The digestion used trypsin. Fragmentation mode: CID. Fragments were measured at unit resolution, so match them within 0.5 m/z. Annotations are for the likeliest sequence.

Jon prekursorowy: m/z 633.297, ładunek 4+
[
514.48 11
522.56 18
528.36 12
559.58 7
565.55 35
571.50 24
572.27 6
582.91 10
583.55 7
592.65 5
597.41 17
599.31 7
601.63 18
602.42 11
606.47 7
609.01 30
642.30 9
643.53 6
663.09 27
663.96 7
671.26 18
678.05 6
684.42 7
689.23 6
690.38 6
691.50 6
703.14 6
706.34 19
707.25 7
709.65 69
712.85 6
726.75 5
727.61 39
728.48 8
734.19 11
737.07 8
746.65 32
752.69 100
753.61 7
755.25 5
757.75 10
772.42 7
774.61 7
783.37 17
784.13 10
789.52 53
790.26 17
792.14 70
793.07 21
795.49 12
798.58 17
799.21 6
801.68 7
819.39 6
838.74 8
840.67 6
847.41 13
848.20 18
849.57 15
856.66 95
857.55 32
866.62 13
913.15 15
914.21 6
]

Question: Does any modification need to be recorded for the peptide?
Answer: Affirmative: oxidation on M1 and carbamidomethylation on C10.

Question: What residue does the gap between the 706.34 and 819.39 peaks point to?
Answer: They sit 113.05 apart, and that matches leucine or isoleucine (L/I) (residue mass 113.08).

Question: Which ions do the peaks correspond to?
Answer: 772.42 -> y7, 514.48 -> y9++, 582.91 -> y10++, 663.09 -> y11++, 727.61 -> y12++, 792.14 -> y13++, 856.66 -> y14++, 913.15 -> y15++, 709.65 -> y17+++, 706.34 -> b5, 819.39 -> b6, 752.69 -> b11++ or y18+++, 707.25 -> b5 isotope

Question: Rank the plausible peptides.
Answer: M[+15.9949]QEDWIEEEC[+57.0215]HRVEAQLALK (0.99)

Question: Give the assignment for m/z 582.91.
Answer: The ion at m/z 582.91 is y10++, corresponding to the last 10 residues (HRVEAQLALK), charge 2+.

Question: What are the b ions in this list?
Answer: b5 and b6.

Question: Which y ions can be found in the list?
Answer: y7, y9, y10, y11, y12, y13, y14, y15 and y17.